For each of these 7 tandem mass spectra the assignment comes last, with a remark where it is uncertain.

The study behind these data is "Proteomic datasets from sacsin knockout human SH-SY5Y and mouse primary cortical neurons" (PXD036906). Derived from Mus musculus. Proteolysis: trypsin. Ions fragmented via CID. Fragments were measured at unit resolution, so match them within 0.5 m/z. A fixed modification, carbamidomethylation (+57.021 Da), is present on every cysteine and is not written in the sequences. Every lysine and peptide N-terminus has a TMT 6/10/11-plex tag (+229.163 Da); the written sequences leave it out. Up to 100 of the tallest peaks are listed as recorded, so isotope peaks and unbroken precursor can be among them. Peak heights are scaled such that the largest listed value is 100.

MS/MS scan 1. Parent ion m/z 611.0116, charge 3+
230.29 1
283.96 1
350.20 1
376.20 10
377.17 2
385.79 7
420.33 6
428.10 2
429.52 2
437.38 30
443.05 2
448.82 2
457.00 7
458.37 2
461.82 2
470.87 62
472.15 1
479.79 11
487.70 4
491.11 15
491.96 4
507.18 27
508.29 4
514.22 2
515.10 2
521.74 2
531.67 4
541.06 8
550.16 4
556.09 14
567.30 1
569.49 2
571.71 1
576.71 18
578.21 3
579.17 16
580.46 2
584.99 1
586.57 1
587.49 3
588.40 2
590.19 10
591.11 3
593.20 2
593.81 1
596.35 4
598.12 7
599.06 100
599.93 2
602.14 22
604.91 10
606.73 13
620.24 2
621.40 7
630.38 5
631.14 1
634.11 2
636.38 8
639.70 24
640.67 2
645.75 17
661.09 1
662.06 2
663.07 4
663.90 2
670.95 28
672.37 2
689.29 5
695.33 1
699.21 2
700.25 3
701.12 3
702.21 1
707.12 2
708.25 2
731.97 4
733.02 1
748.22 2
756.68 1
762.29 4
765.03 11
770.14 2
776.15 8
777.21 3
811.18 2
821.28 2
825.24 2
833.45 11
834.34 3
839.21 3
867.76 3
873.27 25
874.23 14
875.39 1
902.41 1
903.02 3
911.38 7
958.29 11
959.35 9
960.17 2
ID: VPTTAASTPDAVDK, 0.99
Modifications: only the fixed ones
Matched intensity: 40%
Bond coverage: 8 of 13
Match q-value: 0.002
Protein: Isoform APP695 of Amyloid-beta precursor protein (App, P12023-2)
Taxon: Mus musculus
Residues whose order the peaks leave open: V1-T4, D10-A11
What each peak is:
- y1, 376.20
- y2, 491.11
- y3, 590.19
- y5, 776.15
- y6, 873.27
- y6 2+, 437.38
- y7 2+, 487.70
- y10 2+, 602.14
- b6, 770.14
- b8, 958.29
- b8 2+, 479.79
- b12 2+, 670.95
- b8-H2O 2+, 470.87
- b10-H2O 2+, 576.71
- precursor-H2O 3+, 604.91
- y1 isotope, 377.17
- y2 isotope, 491.96
- y3 isotope, 591.11
- y5 isotope, 777.21
- y6 isotope, 874.23

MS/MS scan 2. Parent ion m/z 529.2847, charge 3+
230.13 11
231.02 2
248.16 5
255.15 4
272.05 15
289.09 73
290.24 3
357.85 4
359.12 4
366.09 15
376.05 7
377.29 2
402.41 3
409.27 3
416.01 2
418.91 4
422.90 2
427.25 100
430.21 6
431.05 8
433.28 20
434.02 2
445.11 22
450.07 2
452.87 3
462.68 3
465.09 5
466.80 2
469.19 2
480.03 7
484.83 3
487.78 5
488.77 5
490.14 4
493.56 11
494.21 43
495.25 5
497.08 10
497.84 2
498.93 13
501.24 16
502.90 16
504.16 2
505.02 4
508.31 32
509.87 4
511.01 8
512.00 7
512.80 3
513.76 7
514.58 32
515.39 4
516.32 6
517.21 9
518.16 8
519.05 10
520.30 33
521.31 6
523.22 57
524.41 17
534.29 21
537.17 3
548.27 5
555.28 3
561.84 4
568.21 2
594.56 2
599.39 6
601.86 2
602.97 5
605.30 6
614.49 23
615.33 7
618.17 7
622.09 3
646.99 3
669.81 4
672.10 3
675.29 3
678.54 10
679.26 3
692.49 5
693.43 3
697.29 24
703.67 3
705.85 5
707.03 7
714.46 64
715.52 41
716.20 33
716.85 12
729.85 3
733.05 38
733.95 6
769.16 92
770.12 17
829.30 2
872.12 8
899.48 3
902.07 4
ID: ECVDRYTGK, 0.99
Modifications: only the fixed ones
Matched intensity: 26%
Bond coverage: 7 of 8
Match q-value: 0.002
Protein: Serine/threonine-protein kinase DCLK2 (Dclk2, Q6PGN3)
Taxon: Mus musculus
Residues whose order the peaks leave open: G8-K9
What each peak is:
- y2, 433.28
- y3, 534.29
- y4, 697.29
- y5 2+, 427.25
- y8 2+, 614.49
- b2, 519.05
- b3, 618.17
- b5 2+, 445.11
- y3-NH3, 517.21
- b2-H2O, 501.24
- precursor-H2O 3+, 523.22

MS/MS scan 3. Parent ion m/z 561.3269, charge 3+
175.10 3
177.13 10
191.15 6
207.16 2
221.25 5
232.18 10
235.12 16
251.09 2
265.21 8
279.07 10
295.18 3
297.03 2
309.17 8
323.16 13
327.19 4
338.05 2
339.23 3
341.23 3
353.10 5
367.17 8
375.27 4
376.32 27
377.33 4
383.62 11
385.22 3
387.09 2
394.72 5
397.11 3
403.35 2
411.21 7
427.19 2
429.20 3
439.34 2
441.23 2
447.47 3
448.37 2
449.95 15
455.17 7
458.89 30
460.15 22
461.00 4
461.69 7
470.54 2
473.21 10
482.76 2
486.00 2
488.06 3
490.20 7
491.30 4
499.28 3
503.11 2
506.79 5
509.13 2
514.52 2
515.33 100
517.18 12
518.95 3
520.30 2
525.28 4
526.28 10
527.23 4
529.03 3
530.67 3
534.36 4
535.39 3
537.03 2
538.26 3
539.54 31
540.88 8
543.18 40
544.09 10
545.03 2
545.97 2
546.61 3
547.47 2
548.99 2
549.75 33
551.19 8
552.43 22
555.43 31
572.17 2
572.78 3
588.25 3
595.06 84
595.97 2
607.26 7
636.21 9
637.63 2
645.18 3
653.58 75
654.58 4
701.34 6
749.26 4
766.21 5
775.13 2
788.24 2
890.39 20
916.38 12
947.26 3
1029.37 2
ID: FLPNSQLNYK, 0.99
Modifications: only the fixed ones
Matched intensity: 35%
Bond coverage: 4 of 9
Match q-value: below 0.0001
Residues whose order the peaks leave open: F1-Q6
What each peak is:
- y1, 376.32
- y2, 539.54
- b6, 916.38
- b6 2+, 458.89
- b7 2+, 515.33
- b6-H2O 2+, 449.95
- y3 or y9 2+, 653.58
- precursor-H2O 3+, 555.43

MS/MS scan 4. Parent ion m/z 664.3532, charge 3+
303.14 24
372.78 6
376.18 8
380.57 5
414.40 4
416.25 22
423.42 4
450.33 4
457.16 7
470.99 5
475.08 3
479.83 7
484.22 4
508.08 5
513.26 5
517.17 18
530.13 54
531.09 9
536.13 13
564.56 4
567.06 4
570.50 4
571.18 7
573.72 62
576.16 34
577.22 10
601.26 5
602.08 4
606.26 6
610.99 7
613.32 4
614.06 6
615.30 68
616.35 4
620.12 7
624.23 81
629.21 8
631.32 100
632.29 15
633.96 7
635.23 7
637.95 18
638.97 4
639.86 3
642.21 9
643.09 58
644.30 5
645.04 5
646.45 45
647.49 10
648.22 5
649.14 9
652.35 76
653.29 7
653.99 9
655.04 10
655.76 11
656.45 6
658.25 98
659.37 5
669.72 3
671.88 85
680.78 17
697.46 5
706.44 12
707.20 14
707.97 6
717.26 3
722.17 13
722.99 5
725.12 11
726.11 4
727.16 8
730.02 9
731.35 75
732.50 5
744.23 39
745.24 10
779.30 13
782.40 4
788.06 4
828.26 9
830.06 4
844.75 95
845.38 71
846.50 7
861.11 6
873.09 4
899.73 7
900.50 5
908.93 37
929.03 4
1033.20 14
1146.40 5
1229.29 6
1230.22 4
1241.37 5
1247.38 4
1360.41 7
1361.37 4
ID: CSVSPTGDLTITNIQR, 0.99
Modifications: only the fixed ones
Matched intensity: 66%
Bond coverage: 9 of 15
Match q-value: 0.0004
Protein: Roundabout homolog 2 (Robo2, Q7TPD3)
Taxon: Mus musculus
Residues whose order the peaks leave open: C1-V3, S4-D8
What each peak is:
- y2, 303.14
- y3, 416.25
- y4, 530.13
- y5, 631.32
- y6, 744.23
- y7, 845.38
- y8 2+, 479.83
- b3, 576.16
- b8, 1033.20
- b8 2+, 517.17
- b9, 1146.40
- b9 2+, 573.72
- b10, 1247.38
- b10 2+, 624.23
- b11 2+, 680.78
- b12 2+, 731.35
- b14 2+, 844.75
- b15 2+, 908.93
- y5-H2O, 613.32
- y7-NH3, 828.26
- y12-H2O 2+, 655.76
- b10-H2O 2+, 615.30
- b11-H2O 2+, 671.88
- b12-H2O 2+, 722.17
- b13-H2O 2+, 779.30
- precursor-H2O 3+, 658.25
- y4 isotope, 531.09
- b3 isotope, 577.22
- y5 isotope, 632.29
- y6 isotope, 745.24
- y7 isotope, 846.50

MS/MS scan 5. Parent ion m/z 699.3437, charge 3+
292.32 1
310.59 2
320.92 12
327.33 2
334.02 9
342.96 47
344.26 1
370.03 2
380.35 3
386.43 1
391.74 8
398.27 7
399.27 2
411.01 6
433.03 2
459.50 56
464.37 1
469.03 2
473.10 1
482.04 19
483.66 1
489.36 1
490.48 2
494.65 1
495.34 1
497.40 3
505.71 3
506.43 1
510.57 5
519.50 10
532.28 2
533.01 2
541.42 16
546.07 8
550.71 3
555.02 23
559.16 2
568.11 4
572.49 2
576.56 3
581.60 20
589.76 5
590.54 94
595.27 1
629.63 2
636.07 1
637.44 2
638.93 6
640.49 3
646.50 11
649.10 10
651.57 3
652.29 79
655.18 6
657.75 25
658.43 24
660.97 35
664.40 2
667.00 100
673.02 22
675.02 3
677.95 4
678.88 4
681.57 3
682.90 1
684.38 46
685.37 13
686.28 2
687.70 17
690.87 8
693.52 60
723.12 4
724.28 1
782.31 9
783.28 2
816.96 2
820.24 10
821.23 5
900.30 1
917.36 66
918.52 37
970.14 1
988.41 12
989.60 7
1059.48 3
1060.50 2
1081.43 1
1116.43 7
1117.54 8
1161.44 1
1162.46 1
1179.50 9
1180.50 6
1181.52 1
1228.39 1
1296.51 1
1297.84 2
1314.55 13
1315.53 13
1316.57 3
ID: RNT[Phospho]TPTGAAPPAGMTSTR, 0.75 / RNTT[Phospho]PTGAAPPAGMTSTR, 0.25
Localization is not certain.
Protein: Microtubule-associated protein 4 (Map4, P27546)
Taxon: Mus musculus
What each peak is under the best match:
- y6, 652.29
- y8, 820.24
- y9, 917.36
- y9 2+, 459.50
- y10, 988.41
- y11, 1059.48
- y12, 1116.43
- y14, 1314.55
- y14 2+, 657.75
- b4, 782.31
- b7 2+, 519.50
- b8 2+, 555.02
- b9, 1179.50
- b9 2+, 590.54
- b11 2+, 687.70
- b4-H3PO4, 684.38
- b4-H3PO4 2+, 342.96
- b8-H3PO4 2+, 505.71
- b9-H3PO4 2+, 541.42
- b10-H3PO4 2+, 589.76
- b9-H2O 2+ or b9-NH3 2+, 581.60
- y14-H2O 2+ or y14-NH3 2+, 649.10
- precursor-H3PO4 3+, 667.00
- precursor-H2O 3+, 693.52
- b4-H3PO4 isotope, 685.37
- b4 isotope, 783.28
- y8 isotope, 821.23
- y9 isotope, 918.52
- y10 isotope, 989.60
- y11 isotope, 1060.50
- b9 isotope, 1180.50
- y14 isotope, 1315.53

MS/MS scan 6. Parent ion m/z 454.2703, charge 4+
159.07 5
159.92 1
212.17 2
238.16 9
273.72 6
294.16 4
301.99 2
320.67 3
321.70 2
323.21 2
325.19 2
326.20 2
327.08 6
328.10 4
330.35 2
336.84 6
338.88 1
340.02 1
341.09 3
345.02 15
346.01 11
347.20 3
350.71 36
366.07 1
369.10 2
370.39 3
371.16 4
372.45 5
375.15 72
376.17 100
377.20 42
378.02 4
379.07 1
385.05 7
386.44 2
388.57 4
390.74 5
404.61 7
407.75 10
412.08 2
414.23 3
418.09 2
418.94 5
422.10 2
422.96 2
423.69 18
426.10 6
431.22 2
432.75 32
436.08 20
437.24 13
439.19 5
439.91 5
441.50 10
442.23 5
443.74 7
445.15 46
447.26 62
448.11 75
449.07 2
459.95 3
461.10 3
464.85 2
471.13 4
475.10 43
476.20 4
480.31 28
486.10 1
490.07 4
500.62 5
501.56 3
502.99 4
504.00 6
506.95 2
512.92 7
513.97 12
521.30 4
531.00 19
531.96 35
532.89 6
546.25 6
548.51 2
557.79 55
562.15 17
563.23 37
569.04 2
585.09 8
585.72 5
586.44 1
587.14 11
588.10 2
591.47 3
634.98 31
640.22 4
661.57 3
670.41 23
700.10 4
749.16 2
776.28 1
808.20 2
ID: MEPLNNLQVAVK, 0.99
Modifications: only the fixed ones
Matched intensity: 27%
Bond coverage: 8 of 11
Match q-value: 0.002
Residues whose order the peaks leave open: M1-E2, N6-Q8
What each peak is:
- y1, 376.17
- y2, 475.10
- y2 2+, 238.16
- y3, 546.25
- y8 2+, 557.79
- b2, 490.07
- b3, 587.14
- b5 2+, 407.75
- b8 2+, 585.09
- b9 2+, 634.98
- b10 2+, 670.41
- y2 isotope, 476.20
- b3 isotope, 588.10

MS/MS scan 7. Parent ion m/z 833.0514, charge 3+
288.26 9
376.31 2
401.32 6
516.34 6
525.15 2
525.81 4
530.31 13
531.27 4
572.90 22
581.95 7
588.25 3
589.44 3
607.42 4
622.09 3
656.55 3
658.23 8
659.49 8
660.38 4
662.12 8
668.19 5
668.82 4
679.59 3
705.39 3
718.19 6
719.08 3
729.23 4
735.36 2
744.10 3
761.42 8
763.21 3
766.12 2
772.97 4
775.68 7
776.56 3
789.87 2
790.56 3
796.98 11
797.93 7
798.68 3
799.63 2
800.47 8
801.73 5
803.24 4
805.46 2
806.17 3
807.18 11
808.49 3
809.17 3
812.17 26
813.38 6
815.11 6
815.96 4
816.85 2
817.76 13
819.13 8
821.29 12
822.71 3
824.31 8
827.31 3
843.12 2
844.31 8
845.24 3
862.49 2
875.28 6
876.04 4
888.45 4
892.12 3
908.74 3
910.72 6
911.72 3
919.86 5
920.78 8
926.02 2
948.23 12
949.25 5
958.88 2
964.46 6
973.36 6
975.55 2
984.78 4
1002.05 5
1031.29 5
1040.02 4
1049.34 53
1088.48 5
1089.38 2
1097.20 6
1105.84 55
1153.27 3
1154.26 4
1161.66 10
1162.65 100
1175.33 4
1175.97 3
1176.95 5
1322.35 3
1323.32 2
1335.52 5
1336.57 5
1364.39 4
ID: NNMETETLCSDEDAQELLR, 0.99
Modifications: only the fixed ones
Matched intensity: 33%
Bond coverage: 14 of 18
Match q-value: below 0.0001
Protein: Rap guanine nucleotide exchange factor 2 (Rapgef2, Q8CHG7)
Taxon: Mus musculus
Residues whose order the peaks leave open: N1-E4, E16-L17
What each peak is:
- y2, 288.26
- y4, 530.31
- y5, 658.23
- y6, 729.23
- y7, 844.31
- y8, 973.36
- y9, 1088.48
- y10, 1175.33
- y11, 1335.52
- b4, 718.19
- b5, 819.13
- b6, 948.23
- b7, 1049.34
- b9, 1322.35
- b9 2+, 662.12
- b17 2+, 1105.84
- b18 2+, 1161.66
- y4 isotope, 531.27
- b4 isotope, 719.08
- y7 isotope, 845.24
- b6 isotope, 949.25
- y9 isotope, 1089.38
- b9 isotope, 1323.32